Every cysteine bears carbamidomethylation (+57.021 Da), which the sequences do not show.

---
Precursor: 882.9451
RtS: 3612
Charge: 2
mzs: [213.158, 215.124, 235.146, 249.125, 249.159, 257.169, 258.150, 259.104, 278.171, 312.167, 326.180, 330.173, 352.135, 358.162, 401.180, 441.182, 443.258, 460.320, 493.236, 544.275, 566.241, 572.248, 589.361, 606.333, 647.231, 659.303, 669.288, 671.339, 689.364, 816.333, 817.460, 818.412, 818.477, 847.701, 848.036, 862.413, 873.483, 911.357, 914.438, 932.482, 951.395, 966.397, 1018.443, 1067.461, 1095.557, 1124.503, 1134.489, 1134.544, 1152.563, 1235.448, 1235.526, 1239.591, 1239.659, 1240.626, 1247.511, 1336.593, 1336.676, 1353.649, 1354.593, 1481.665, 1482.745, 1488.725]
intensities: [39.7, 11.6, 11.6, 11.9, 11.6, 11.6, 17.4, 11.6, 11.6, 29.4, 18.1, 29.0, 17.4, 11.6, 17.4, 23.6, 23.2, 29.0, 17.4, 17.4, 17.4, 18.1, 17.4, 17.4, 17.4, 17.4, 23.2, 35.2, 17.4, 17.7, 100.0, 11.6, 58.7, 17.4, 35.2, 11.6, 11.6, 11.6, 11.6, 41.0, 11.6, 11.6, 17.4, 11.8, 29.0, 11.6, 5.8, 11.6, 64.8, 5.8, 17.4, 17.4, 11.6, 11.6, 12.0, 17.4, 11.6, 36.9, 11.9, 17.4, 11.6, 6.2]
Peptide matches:
* VLAQNSGYDPMETLVK [very strong]
Explained intensity: 36%; Backbone bonds with an ion: 10 of 15; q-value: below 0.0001; Measured neutral mass: 1763.876 Da
Matched peaks: 460.320 = y4, 589.361 = y5, 817.460 = y7, 932.482 = y8, 1095.557 = y9, 1152.563 = y10, 1239.591 = y11, 1353.649 = y12, 1481.665 = y13, 213.158 = b2, 1134.544 = y10-H2O, 1336.593 = y12-NH3, 259.104 = internal NSG, 401.180 = internal AQNS

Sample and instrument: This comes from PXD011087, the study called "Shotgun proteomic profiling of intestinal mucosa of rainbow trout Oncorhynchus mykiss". organism=Oncorhynchus mykiss. Sample conditions: material: posterior intestinal mucosa; treatment: mock exposure (sterile tryptic soya broth); time: 3 days post exposure; extract: FASP tryptic digest. Proteolysis was carried out with trypsin. Acquired on TripleTOF 5600.